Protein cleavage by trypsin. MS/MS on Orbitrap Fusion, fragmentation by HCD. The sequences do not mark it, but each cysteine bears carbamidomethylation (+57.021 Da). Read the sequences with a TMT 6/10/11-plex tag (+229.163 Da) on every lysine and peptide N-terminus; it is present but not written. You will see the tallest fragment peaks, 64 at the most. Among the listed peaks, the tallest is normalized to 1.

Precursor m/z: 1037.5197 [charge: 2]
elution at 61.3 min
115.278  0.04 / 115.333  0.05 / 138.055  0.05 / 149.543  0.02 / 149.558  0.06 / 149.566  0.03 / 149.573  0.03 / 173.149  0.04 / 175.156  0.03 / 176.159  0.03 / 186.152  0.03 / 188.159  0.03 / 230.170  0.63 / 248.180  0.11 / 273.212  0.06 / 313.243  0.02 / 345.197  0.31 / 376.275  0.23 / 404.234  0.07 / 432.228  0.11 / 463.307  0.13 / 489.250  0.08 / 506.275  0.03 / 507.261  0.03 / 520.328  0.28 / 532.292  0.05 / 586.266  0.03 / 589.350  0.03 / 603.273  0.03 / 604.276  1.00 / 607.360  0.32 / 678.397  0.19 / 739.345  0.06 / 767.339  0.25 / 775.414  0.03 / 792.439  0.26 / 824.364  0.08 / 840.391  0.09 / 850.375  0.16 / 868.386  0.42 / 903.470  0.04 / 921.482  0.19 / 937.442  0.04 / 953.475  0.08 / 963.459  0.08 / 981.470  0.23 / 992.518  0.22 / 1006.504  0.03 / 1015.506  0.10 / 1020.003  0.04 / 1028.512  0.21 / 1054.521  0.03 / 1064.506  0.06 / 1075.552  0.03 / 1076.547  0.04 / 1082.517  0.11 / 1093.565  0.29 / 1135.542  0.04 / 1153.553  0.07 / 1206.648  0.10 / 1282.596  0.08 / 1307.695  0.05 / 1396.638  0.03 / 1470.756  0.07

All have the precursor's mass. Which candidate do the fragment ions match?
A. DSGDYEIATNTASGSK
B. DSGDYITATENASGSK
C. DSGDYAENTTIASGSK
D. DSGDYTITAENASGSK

DSGDYTITAENASGSK, candidate D.

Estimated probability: 99%
Annotated peaks: 376.275 [y1], 463.307 [y2], 520.328 [y3], 607.360 [y4], 678.397 [y5], 792.439 [y6], 921.482 [y7], 992.518 [y8], 1093.565 [y9], 1206.648 [y10], 1307.695 [y11], 1470.756 [y12], 345.197 [b1], 432.228 [b2], 489.250 [b3], 604.276 [b4], 767.339 [b5], 868.386 [b6], 981.470 [b7], 1082.517 [b8], 1153.553 [b9], 1282.596 [b10], 1396.638 [b11], 589.350 [y4-H2O], 775.414 [y6-NH3], 903.470 [y7-H2O], 1075.552 [y9-H2O], 1076.547 [y9-NH3], 586.266 [b4-H2O], 850.375 [b6-H2O], 963.459 [b7-H2O], 1064.506 [b8-H2O], 1135.542 [b9-H2O], 404.234 [a2], 739.345 [a5], 840.391 [a6], 953.475 [a7], 1054.521 [a8], 1028.512 [parent-H2O 2+], 230.170 [intact tag]